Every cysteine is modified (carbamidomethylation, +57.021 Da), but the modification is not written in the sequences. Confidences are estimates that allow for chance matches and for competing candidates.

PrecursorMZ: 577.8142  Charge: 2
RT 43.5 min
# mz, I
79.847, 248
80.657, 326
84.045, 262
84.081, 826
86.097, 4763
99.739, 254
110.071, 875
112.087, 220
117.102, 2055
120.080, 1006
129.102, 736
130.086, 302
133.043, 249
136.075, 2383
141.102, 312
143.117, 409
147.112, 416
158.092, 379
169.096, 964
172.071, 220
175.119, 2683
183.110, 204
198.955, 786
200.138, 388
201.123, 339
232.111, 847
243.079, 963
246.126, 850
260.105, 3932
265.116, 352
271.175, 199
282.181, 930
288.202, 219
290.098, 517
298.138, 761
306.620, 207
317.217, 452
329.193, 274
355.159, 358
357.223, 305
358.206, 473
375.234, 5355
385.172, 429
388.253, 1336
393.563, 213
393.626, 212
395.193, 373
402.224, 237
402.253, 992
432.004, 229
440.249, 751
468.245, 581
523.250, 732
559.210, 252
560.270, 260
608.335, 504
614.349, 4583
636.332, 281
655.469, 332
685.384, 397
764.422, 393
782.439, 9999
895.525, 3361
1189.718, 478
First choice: VCLPAPEAGIK
Posterior probability: 99%
Competing matches: none
Theoretical neutral mass: 1153.6165 Da; Share of listed intensity explained: 58%; Cleavages seen: 7 of 10; From protein: Rna-binding protein 12 (Sh3/ww domain anchor protein in the nucleus) (Swan), putative (G4LZ44); Species: Schistosoma mansoni; Neutral mass: 1153.614 Da
Peaks accounted for: immonium E-H2O (84.045), immonium K-NH3 (84.081), immonium L/I (86.097), y1-H2O (129.102), y1-NH3 (130.086), immonium C(cam) (133.043), internal PA-CO (141.102), y1 (147.112), internal PA (169.096), a2 (232.111), b2 (260.105), internal LPA (282.181), internal APE (298.138), y3 (317.217), internal PEAG (355.159), y4 (388.253), internal PAPE (395.193), internal PEAGI (468.245), internal PAPEAG (523.250), y6 (614.349), y7 (685.384), y8-H2O (764.422), y8 (782.439), y9 (895.525)

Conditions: Taxon: Schistosoma mansoni. Experimental condition: material: esophageal fragment of adult worm; time: adult, 45 days after mouse infection. Protease for the digest: trypsin. The experiment used Q Exactive HF as its mass spectrometer.